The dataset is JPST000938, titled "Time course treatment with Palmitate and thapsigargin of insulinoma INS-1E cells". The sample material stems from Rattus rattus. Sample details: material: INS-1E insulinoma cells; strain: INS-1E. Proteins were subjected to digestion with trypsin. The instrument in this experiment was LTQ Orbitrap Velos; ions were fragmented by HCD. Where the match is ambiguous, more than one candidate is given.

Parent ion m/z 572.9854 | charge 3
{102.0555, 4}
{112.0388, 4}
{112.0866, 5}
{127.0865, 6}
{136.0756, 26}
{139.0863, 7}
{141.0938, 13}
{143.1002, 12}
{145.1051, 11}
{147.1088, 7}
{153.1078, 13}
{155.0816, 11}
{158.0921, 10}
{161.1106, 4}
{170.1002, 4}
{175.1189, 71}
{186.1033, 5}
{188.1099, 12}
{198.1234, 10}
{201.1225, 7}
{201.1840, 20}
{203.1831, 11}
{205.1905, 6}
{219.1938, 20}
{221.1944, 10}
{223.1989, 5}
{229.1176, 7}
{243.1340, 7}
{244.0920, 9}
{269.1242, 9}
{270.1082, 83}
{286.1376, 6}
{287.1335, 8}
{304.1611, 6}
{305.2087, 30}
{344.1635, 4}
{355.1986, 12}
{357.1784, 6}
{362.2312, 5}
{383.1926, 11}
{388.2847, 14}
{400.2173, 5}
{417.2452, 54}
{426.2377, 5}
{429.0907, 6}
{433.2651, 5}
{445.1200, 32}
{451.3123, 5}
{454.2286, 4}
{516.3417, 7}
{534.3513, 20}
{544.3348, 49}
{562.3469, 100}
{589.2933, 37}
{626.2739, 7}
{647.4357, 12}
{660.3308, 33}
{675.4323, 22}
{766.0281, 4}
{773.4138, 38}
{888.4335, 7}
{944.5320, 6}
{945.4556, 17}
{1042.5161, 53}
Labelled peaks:
| m/z | ion |
|---|---|
| 102.0555 | a1+ |
| 112.0866 | immonium R-NH3 |
| 127.0865 | int(PG-CO) |
| 155.0816 | int(PG) |
| 158.0921 | y1-NH3+ |
| 175.1189 | y1+ |
| 201.1225 | int(DL-CO) |
| 229.1176 | int(DL) |
| 243.1340 | int(LE) |
| 244.0920 | int(AGD) |
| 270.1082 | int(PGD) |
| 286.1376 | int(GDL) |
| 287.1335 | y2-NH3+ |
| 304.1611 | y2+ |
| 305.2087 | tag ion |
| 357.1784 | int(GDLA) |
| 383.1926 | int(LPGD) |
| 400.2173 | y3-NH3+ |
| 417.2452 | y3+ |
| 454.2286 | int(PGDLA) |
| 534.3513 | a2+ |
| 544.3348 | b2-H2O+ |
| 562.3469 | b2+ |
| 589.2933 | y5+ |
| 647.4357 | a3+ |
| 660.3308 | y6+ |
| 675.4323 | b3+ |
| 773.4138 | y7+ |
| 888.4335 | y8+ |
| 944.5320 | b6+ |
| 945.4556 | y9+ |
| 1042.5161 | y10+ |
First choice: (+42.01)-SK(+304.21)LPGDLAGDLER
Conf.: very strong
Formula: C67[13C]7H125N20[15N]O25; Monoisotopic mass: 1715.9361 Da; Mass error: -1.0 ppm; Intensity explained: 70%; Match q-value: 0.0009; From protein: StAR-related lipid transfer protein 3 (Stard3, A0A9K3Y7H2); Observed mass: 1715.934 Da; Order not fixed by the main ion series: S1-K2, G9-D10